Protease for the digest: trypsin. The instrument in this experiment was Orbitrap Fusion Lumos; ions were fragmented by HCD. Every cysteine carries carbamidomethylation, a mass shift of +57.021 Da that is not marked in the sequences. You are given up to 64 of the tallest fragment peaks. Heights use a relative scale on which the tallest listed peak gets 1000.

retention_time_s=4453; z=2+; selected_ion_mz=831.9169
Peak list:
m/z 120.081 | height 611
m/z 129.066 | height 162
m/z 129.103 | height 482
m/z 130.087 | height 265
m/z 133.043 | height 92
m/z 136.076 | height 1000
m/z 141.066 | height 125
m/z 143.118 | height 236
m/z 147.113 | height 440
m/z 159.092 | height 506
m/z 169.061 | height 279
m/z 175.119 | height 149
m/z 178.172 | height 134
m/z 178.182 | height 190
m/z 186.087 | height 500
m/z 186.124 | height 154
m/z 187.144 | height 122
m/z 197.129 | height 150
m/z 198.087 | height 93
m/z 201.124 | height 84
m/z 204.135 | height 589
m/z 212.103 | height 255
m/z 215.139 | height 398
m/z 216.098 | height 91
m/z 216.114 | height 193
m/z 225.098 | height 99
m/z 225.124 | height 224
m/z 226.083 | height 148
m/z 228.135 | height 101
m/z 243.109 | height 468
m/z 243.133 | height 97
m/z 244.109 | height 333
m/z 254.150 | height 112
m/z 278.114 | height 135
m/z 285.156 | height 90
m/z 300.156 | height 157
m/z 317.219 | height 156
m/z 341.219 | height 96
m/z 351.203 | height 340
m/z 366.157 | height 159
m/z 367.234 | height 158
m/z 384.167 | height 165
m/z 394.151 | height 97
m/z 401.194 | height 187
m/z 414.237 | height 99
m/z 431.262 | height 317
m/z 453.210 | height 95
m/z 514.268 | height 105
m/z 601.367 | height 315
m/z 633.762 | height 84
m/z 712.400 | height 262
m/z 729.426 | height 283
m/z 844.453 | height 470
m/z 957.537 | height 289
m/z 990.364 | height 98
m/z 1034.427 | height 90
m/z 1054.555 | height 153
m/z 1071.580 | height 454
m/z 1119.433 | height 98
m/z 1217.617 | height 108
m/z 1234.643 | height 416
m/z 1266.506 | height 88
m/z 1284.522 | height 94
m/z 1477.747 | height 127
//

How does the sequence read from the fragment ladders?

The precursor m/z of 831.9169 at charge 2+ translates to a neutral mass of 1661.819 Da.

y ladder as read from the C-terminus, with water plus a proton (19.018) as the base:
y1 147.113: +128.095 = K
y3 317.219: +170.106 = a gap that may be A + V, or G + L/I (this step gives no order)
y4 431.262: +114.043 = N
y6 601.367: +170.105 = a gap that may be A + V, or G + L/I (this step gives no order)
y7 729.426: +128.059 = Q
y8 844.453: +115.027 = D
y9 957.537: +113.084 = L/I
y10 1071.580: +114.043 = N
y11 1234.643: +163.063 = Y
y13 1477.747: +243.104 = a gap that may be D + K, or D + Q, or E + N, or G + W (this step gives no order)
Mass difference, last y ion to MH+: 185.08 = a gap that may be A + N, or G + Q (this step gives no order)

b ladder from the N-terminus, baseline proton = 1.007:
b2 186.087: +185.080 = a gap that may be A + N, or G + Q (this step gives no order)
b3 243.109: +57.022 = G

The complement of y 1234.643 lies 186.08 from b 243.109: W

The steps fix [185.080 Da]GWYNLDQ[170.105 Da]N[170.106 Da]K, where a mass stands for residues that they leave open. L = Leu or Ile.

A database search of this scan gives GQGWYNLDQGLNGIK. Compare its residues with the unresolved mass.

- GQ: calculated 185.080, observed 185.080
- GL: calculated 170.106, observed 170.105
- GI: calculated 170.106, observed 170.106
Its calculated mass is 1661.816 Da, and the precursor gives 1661.819.

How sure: 0.98
Identified fragments:
y1-H2O+: 129.103
y1-NH3+: 130.087
Y immonium: 136.076
y1+: 147.113
W immonium: 159.092
b2-NH3+: 169.061
b2+: 186.087
int(GW-CO): 216.114
b3-H2O+: 225.098
b3-NH3+: 226.083
int(NL): 228.135
b3+: 243.109
int(GW): 244.109
int(YN): 278.114
int(GLN): 285.156
y3+: 317.219
y4-NH3+: 414.237
y4+: 431.262
y6+: 601.367
y7-NH3+: 712.400
y7+: 729.426
y8+: 844.453
y9+: 957.537
y10-NH3+: 1054.555
y10+: 1071.580
y11-NH3+: 1217.617
y11+: 1234.643
y13+: 1477.747